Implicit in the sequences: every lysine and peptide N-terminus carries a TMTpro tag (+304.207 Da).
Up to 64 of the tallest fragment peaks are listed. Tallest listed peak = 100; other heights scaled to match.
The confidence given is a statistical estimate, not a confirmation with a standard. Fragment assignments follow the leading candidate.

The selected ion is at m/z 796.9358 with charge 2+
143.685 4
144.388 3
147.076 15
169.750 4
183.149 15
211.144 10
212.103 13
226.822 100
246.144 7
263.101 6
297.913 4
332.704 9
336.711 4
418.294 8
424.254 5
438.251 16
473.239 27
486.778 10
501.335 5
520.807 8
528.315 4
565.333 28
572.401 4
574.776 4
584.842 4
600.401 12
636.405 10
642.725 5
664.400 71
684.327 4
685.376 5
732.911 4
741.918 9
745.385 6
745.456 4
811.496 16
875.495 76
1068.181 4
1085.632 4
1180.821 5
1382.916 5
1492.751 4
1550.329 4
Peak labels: b5+ 875.495; b3+ 664.400; b2+ 565.333; int(PIFD) 473.239; b5-CH4SO+ 811.496; y1+ 147.076; b3-CH4SO+ 600.401; a3+ 636.405; b1+ 418.294; y2+ 246.144; b2-CH4SO+ 501.335; b7+ 1085.632
Candidate sequences:
* LM(+15.99)VPNPIFDVQ | 99%
Monoisotopic mass: 1591.8605 Da
Matched intensity: 50%
Bonds covered: 7 of 10
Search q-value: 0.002
Source protein: Putative hemagglutinin/hemolysin-related protein (Bd0688, Q6MQ00)
Location: 1057-1067
Organism: Bdellovibrio bacteriovorus

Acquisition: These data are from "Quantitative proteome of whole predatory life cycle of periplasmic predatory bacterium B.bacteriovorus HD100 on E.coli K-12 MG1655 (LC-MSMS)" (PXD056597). Sample organism: Bdellovibrio bacteriovorus HD100. Sample details: strain: HD100 and K-12 MG1655; material: cell pellet; genotype: wild type; medium: Ca/HEPES buffer. Protein digestion was performed with trypsin. Acquired on Orbitrap Fusion Lumos.